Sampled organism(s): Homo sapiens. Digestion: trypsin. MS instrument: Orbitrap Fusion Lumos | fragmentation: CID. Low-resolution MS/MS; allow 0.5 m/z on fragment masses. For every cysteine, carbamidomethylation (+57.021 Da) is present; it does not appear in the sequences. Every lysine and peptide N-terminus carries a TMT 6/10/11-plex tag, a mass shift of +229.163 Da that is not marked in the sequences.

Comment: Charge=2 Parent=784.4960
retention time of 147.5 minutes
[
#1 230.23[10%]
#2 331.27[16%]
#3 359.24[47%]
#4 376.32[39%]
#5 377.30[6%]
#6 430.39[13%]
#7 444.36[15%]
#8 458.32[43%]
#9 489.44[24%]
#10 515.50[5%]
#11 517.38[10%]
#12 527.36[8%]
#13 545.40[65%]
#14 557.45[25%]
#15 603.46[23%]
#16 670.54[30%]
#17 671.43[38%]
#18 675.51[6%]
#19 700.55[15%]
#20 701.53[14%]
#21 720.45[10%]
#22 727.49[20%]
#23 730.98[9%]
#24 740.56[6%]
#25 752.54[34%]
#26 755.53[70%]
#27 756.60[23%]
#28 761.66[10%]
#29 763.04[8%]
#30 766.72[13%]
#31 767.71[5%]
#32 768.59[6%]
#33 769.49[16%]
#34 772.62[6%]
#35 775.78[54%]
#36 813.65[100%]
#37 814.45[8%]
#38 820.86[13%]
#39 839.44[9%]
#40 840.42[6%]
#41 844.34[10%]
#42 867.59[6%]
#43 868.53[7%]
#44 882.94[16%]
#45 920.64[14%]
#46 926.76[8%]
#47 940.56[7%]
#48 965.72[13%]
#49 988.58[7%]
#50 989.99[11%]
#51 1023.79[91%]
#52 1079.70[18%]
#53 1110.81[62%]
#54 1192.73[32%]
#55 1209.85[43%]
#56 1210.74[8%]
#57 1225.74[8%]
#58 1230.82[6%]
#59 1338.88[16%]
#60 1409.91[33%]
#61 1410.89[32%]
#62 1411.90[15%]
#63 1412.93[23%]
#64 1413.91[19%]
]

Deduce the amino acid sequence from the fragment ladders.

The neutral mass is 1566.977 Da for the 2+ precursor at m/z 784.4960.

y series, read from the C-terminus, starting from water plus a proton (19.018):
y1 376.32: +357.30 = K(+229.16)
y2 489.44: +113.12 = L/I
y3 603.46: +114.02 = N
y5 813.65: +210.19 = a gap, perhaps L/I + P
y6 926.76: +113.11 = L/I
y7 1023.79: +97.03 = P
y8 1110.81: +87.02 = S
y9 1209.85: +99.04 = V
Mass difference, last y ion to MH+: 358.13 = E with the terminal +229.16

From a start of one proton (1.007), the b ions read from the N-terminal end:
b1 359.24: +358.23 = E with the terminal +229.16
b2 458.32: +99.08 = V
b3 545.40: +87.08 = S
b5 755.53: +210.13 = a gap, perhaps L/I + P
b7 965.72: +210.19 = a gap, perhaps L/I + P
b8 1079.70: +113.98 = N
b9 1192.73: +113.03 = L/I
From the last b ion to the whole peptide (MH+, less water): 357.24 = K(+229.16)

Sequence with mass gaps: EVSPL[210.19 Da]NLK. Any L could be I.

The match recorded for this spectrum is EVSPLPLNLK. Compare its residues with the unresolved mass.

PL weighs 210.137, for the gap of 210.19.
Whole peptide: calculated 1566.975 Da, measured 1566.977.

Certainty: 0.99
Marked peaks:
m/z 813.65: y5
m/z 1023.79: y7
m/z 755.53: b5
m/z 545.40: b3
m/z 1110.81: y8
m/z 775.78: prec-H2O^2
m/z 359.24: b1
m/z 1209.85: y9
m/z 458.32: b2
m/z 376.32: y1
m/z 1192.73: b9
m/z 489.44: y2
m/z 603.46: y3
m/z 756.60: b5 M+1
m/z 727.49: a5
m/z 1079.70: b8
m/z 331.27: a1
m/z 965.72: b7
m/z 430.39: a2
m/z 517.38: a3
m/z 926.76: y6
m/z 1210.74: y9 M+1
m/z 527.36: b3-H2O
m/z 377.30: y1 M+1